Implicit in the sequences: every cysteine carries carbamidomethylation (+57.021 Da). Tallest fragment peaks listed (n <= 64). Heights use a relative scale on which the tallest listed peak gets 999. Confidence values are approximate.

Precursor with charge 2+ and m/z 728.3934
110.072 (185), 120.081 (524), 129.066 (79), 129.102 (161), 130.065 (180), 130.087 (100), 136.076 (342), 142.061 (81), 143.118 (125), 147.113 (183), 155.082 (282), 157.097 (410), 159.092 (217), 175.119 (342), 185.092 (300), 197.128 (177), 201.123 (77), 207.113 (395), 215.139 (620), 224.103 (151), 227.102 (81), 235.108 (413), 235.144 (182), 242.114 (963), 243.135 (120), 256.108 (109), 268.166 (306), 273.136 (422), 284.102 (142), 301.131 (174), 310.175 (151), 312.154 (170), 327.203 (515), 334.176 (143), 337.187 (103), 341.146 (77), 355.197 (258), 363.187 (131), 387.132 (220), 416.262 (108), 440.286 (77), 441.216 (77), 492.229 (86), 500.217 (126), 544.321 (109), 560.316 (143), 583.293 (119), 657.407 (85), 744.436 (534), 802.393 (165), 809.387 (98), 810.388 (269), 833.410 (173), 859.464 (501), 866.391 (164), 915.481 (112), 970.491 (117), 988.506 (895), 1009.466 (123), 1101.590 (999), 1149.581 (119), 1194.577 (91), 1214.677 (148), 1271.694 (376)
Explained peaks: y1 at 175.119, y3 at 416.262, y4 at 544.321, y5 at 657.407, y6 at 744.436, y7 at 859.464, y8 at 988.506, y9 at 1101.590, y10 at 1214.677, y11 at 1271.694, b2 at 185.092, b3 at 242.114, b4 at 355.197, y8-H2O at 970.491, b3-H2O at 224.103, b4-H2O at 337.187, a2 at 157.097, a4 at 327.203, internal PG at 155.082, internal SL at 201.123, internal LE-CO at 215.139, internal LE at 243.135, internal PGL at 268.166
Proposed sequence: SPGLLEDSLQQLR
Probability: 99%
Not ruled out: none
Modified residues: none
Formula: C62H106N18O22
Error: -0.5 ppm
Intensity explained: 54%
Bonds covered: 10 of 12
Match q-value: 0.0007
Termini: one end was not made by the enzyme

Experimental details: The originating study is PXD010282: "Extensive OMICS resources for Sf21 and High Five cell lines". Species in the dataset: Spodoptera frugiperda and Trichoplusia ni. Conditions of this sample: strain: Sf21; material: cells; extract: tryptic peptides, high pH reversed-phase prefractionated; method: MaxQuant Andromeda peak list, HCD FTMS. The proteins had been digested by trypsin. Processing: isotope clusters collapsed and converted to charge 1; other peaks left as measured.